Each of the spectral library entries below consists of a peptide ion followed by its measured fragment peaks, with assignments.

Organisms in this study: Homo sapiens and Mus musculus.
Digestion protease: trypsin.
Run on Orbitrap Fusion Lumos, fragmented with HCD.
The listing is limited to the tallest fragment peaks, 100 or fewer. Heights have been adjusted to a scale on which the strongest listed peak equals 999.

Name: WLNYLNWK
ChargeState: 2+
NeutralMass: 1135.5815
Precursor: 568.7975
data:
- [144.0811, 10]
- [147.1129, 42, "y(1)"]
- [159.0918, 445, "imm W"]
- [170.0602, 181]
- [178.2769, 43]
- [187.0867, 46]
- [198.1278, 14]
- [200.1435, 98]
- [227.1546, 53]
- [228.1345, 25, "internal-LN"]
- [250.1190, 51, "internal-NY-CO"]
- [255.1496, 321]
- [272.1633, 12]
- [272.1763, 686, "a(2)"]
- [273.1351, 24, "internal-NW-CO"]
- [278.1141, 42, "internal-NY"]
- [283.1445, 77]
- [300.1711, 143, "b(2)"]
- [301.1302, 24, "internal-NW"]
- [310.1557, 25]
- [315.1820, 12, "y(2)-H2O"]
- [316.1662, 11, "y(2)-NH3"]
- [333.1927, 117, "y(2)"]
- [346.1768, 11]
- [374.1721, 12]
- [380.1613, 50]
- [391.1983, 88, "internal-LNY"]
- [397.1874, 42, "b(3)-NH3"]
- [414.2142, 54, "b(3)"]
- [430.2090, 54, "y(3)-NH3"]
- [447.2358, 188, "y(3)"]
- [481.2327, 20]
- [489.7459, 24]
- [505.2414, 56, "internal-NYLN"]
- [529.2626, 11]
- [532.2560, 20]
- [537.7748, 28]
- [543.2938, 16, "y(4)-NH3"]
- [546.2881, 44]
- [549.2828, 19, "a(4)"]
- [551.7724, 26]
- [560.2836, 40, "prec-NH3²⁺"]
- [560.3203, 129, "y(4)"]
- [577.2775, 15, "b(4)"]
- [618.3243, 11]
- [646.2988, 13]
- [663.3253, 15]
- [674.2946, 17]
- [691.3208, 50]
- [701.3779, 14]
- [706.3582, 15, "y(5)-NH3"]
- [723.3828, 211, "y(5)"]
- [733.3673, 13]
- [787.3780, 25, "b(6)-NH3"]
- [802.3886, 16]
- [803.3714, 15]
- [804.4019, 16, "b(6)"]
- [820.3992, 90, "y(6)-NH3"]
- [837.4255, 999, "y(6)"]
- [848.3943, 31]
- [933.4832, 35, "y(7)-NH3"]
- [950.5093, 463, "y(7)"]
- [956.4982, 11]
- [960.4929, 17]
- [961.4767, 19]
- [971.4619, 17]
- [973.4697, 15]
- [988.4867, 17]
- [990.5038, 36]
- [1006.4844, 10]
Certainty: very high

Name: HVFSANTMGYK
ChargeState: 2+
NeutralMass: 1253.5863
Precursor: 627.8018
data:
- [147.1129, 89, "y(1)"]
- [164.1184, 50]
- [178.2827, 11]
- [192.1133, 22]
- [209.1399, 792, "a(2)"]
- [218.1502, 42]
- [219.1499, 15]
- [220.1084, 11]
- [226.1553, 17]
- [237.1350, 653, "b(2)"]
- [244.1660, 108]
- [260.1433, 14]
- [310.1768, 43, "y(2)"]
- [331.2348, 14]
- [366.1931, 110, "b(3)-H2O"]
- [367.1979, 129, "y(3)"]
- [379.1861, 11, "b(7)²⁺"]
- [384.2039, 47, "b(3)"]
- [392.2167, 141]
- [471.2371, 10, "b(4)"]
- [498.2391, 71, "y(4)"]
- [503.2259, 14]
- [511.3363, 22]
- [514.8207, 10]
- [521.2361, 12]
- [542.2730, 16, "b(5)"]
- [561.7977, 13]
- [562.2991, 32]
- [580.3408, 11]
- [599.2870, 41, "y(5)"]
- [618.7970, 31, "prec-H2O²⁺"]
- [619.2972, 42, "prec-H2O²⁺ 13C"]
- [622.3491, 18]
- [622.6818, 26]
- [624.4208, 15]
- [634.2635, 16]
- [635.2582, 13]
- [647.8666, 11]
- [652.2736, 13]
- [656.3159, 18, "b(6)"]
- [692.2776, 11]
- [711.8954, 27]
- [713.3309, 39, "y(6)"]
- [733.3266, 15]
- [739.3531, 19, "b(7)-H2O"]
- [753.4620, 13]
- [757.3633, 36, "b(7)"]
- [762.4193, 34]
- [776.4167, 121]
- [784.3671, 58, "y(7)"]
- [818.9607, 22]
- [832.9594, 51]
- [854.3613, 15]
- [854.4800, 24]
- [854.9805, 30]
- [855.3410, 22]
- [868.4769, 56]
- [868.9785, 67]
- [870.3932, 11, "b(8)-H2O"]
- [871.3981, 177, "y(8)"]
- [877.4852, 14]
- [888.4039, 16, "b(8)"]
- [912.3989, 10]
- [928.4092, 15]
- [945.4255, 62, "b(9)"]
- [993.4820, 37]
- [994.4902, 59]
- [995.4951, 91]
- [1000.4562, 35, "y(9)-H2O"]
- [1001.4503, 47, "y(9)-NH3"]
- [1011.4708, 35]
- [1018.4672, 999, "y(9)"]
- [1080.4967, 10, "a(10)"]
- [1081.4984, 12, "a(10) 13C"]
- [1100.5200, 11, "y(10)-NH3"]
- [1108.4897, 18, "b(10)"]
- [1109.4923, 25, "b(10) 13C"]
- [1117.5355, 215, "y(10)"]
- [1118.5386, 215, "y(10) 13C"]
- [1123.5890, 13]
Certainty: very high

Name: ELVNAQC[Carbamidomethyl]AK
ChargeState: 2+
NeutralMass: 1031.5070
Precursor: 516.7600
data:
- [141.0659, 24]
- [143.1181, 18]
- [147.0764, 102]
- [147.1128, 92, "y(1)"]
- [147.9795, 12]
- [147.9880, 15]
- [147.9978, 36]
- [148.0074, 18]
- [148.0164, 14]
- [158.0926, 19, "internal-NA-CO"]
- [169.0972, 20]
- [170.1175, 19]
- [171.1129, 22]
- [178.2762, 44]
- [185.1649, 40, "internal-LV-CO"]
- [186.0875, 16, "internal-NA"]
- [186.1237, 17, "internal-VN-CO"]
- [187.1441, 17]
- [197.0923, 26]
- [197.1285, 254]
- [200.1031, 12, "internal-AQ"]
- [213.1598, 18, "internal-LV"]
- [214.1187, 109, "internal-VN"]
- [215.1391, 776, "a(2)"]
- [218.1500, 69, "y(2)"]
- [225.1234, 121, "b(2)-H2O"]
- [232.0753, 16, "internal-C[Carbamidomethyl]A"]
- [234.1452, 15]
- [240.1344, 62]
- [241.0823, 17]
- [243.1340, 401, "b(2)"]
- [258.1451, 60]
- [259.0925, 14]
- [260.1607, 61]
- [262.1400, 33]
- [272.1242, 11]
- [285.1560, 39, "internal-VNA"]
- [289.0968, 15, "internal-QC[Carbamidomethyl]"]
- [296.1970, 62]
- [297.1193, 11]
- [314.1457, 46, "internal-NAQ"]
- [324.1919, 95, "b(3)-H2O"]
- [325.2241, 28]
- [331.1722, 12]
- [340.1620, 15]
- [342.2025, 29, "b(3)"]
- [343.2340, 25]
- [346.1633, 21, "y(6)²⁺"]
- [347.1926, 47]
- [353.2184, 93]
- [360.1339, 34, "internal-AQC[Carbamidomethyl]"]
- [360.1706, 13, "y(3)-H2O"]
- [361.2090, 20]
- [371.2293, 26]
- [378.1806, 260, "y(3)"]
- [378.6721, 16]
- [387.1850, 45, "y(7)-NH3²⁺"]
- [393.2134, 47]
- [395.6978, 39, "y(7)²⁺"]
- [402.2347, 51]
- [413.2142, 17, "internal-VNAQ"]
- [438.2345, 39, "b(4)-H2O"]
- [457.2771, 145]
- [474.1763, 29, "internal-NAQC[Carbamidomethyl]"]
- [474.2759, 50]
- [474.2889, 49]
- [488.2289, 68, "y(4)-H2O"]
- [489.2133, 94, "y(4)-NH3"]
- [499.2863, 14]
- [500.2724, 32]
- [506.2390, 195, "y(4)"]
- [508.6183, 47]
- [508.9529, 24]
- [509.2725, 89, "b(5)-H2O"]
- [528.1874, 14]
- [545.2133, 21]
- [557.7864, 12]
- [560.2495, 16, "y(5)-NH3"]
- [573.2454, 13]
- [577.2758, 442, "y(5)"]
- [587.2606, 49]
- [615.2996, 33]
- [644.2813, 13]
- [656.2806, 15]
- [657.2662, 30]
- [665.8245, 43]
- [674.2919, 204, "y(6)-NH3"]
- [691.3184, 999, "y(6)"]
- [691.3704, 15]
- [691.3900, 12]
- [702.2872, 92]
- [724.9399, 14]
- [773.3596, 70, "y(7)-NH3"]
- [790.3863, 566, "y(7)"]
- [801.3549, 73]
- [828.3658, 24]
- [894.8821, 25]
- [895.3833, 52]
- [903.4717, 16, "y(8)"]
- [929.4128, 18]
Certainty: very high

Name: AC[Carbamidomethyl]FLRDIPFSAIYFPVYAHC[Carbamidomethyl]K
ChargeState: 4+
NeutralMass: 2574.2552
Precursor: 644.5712
data:
- [157.1336, 26]
- [169.1337, 53, "internal-PV-CO"]
- [178.2795, 81]
- [197.1287, 36, "internal-PV"]
- [201.1237, 19]
- [204.0802, 56, "a(2)"]
- [215.0487, 77]
- [217.1338, 107, "internal-PF-CO"]
- [232.0754, 142, "b(2)"]
- [245.1289, 72, "internal-PF"]
- [249.1601, 46, "internal-IY-CO"]
- [272.1609, 68, "internal-SAI"]
- [277.1551, 50, "internal-IY"]
- [283.1447, 86, "internal-YF-CO"]
- [288.1348, 53, "internal-FSA-H2O"]
- [306.1453, 21, "internal-FSA"]
- [307.1442, 77, "y(2)"]
- [311.1396, 34, "internal-YF"]
- [314.1504, 63, "internal-PFS-H2O"]
- [332.1612, 69, "internal-PFS"]
- [339.6558, 22, "y(5)²⁺"]
- [346.6634, 28]
- [348.1924, 37, "internal-AIY"]
- [379.1437, 26, "b(3)"]
- [382.1820, 115, "b(6)²⁺"]
- [385.1877, 71]
- [389.2086, 29]
- [391.2345, 25]
- [403.1988, 109, "internal-PFSA"]
- [417.2141, 20]
- [424.7268, 412]
- [430.7085, 82]
- [435.2243, 35, "internal-SAIY"]
- [437.7165, 329, "y(7)²⁺"]
- [444.2033, 127, "y(3)"]
- [470.3098, 20]
- [473.2530, 20]
- [487.2508, 75, "b(8)²⁺"]
- [488.2878, 36]
- [511.2509, 120, "y(8)²⁺"]
- [515.2403, 115, "y(4)"]
- [515.2800, 21]
- [516.2827, 101, "internal-PFSAI"]
- [524.2858, 43]
- [532.2886, 76, "internal-FLRD"]
- [547.7590, 21]
- [549.3149, 21]
- [554.2973, 18]
- [567.2817, 40, "y(14)³⁺"]
- [568.2884, 56, "internal-PVYAH"]
- [574.2725, 28]
- [582.2935, 26]
- [583.2802, 26]
- [592.7828, 67, "y(9)²⁺"]
- [595.2958, 51, "b(10)-H2O²⁺"]
- [604.3014, 40, "b(10)²⁺"]
- [616.8163, 26]
- [617.3779, 115]
- [625.8236, 21]
- [630.8141, 98, "b(11)-H2O²⁺"]
- [639.8196, 41, "b(11)²⁺"]
- [649.3254, 50, "y(10)²⁺"]
- [651.3514, 23]
- [661.3360, 29]
- [678.3037, 310, "y(5)"]
- [679.3472, 85, "internal-PFSAIY"]
- [684.8432, 26, "y(11)²⁺"]
- [691.3728, 19]
- [692.3188, 26]
- [696.3601, 24, "b(12)²⁺"]
- [728.3577, 45, "y(12)²⁺"]
- [746.3315, 30, "b(6)-NH3"]
- [763.3566, 417, "b(6)"]
- [777.3726, 120, "y(6)"]
- [801.8941, 24, "y(13)²⁺"]
- [802.3947, 26, "y(13)²⁺ 13C"]
- [805.4037, 33]
- [826.4145, 70]
- [841.4120, 19, "y(14)-H2O²⁺"]
- [848.4451, 154, "a(7)"]
- [850.4215, 94, "y(14)²⁺"]
- [856.4158, 21]
- [860.4079, 21]
- [874.4248, 999, "y(7)"]
- [876.4386, 685, "b(7)"]
- [978.4888, 19]
- [1021.4932, 322, "y(8)"]
- [1047.5635, 80]
- [1120.5610, 54, "b(9)"]
- [1122.2399, 37]
- [1122.5748, 117]
- [1160.6407, 44]
- [1184.5559, 323, "y(9)"]
- [1207.5948, 26, "b(10)"]
- [1278.6299, 116, "b(11)"]
- [1297.6409, 66, "y(10)"]
- [1323.7080, 27]
- [1368.6761, 22, "y(11)"]
- [1391.7137, 34, "b(12)"]
- [1455.7079, 40, "y(12)"]
Certainty: very high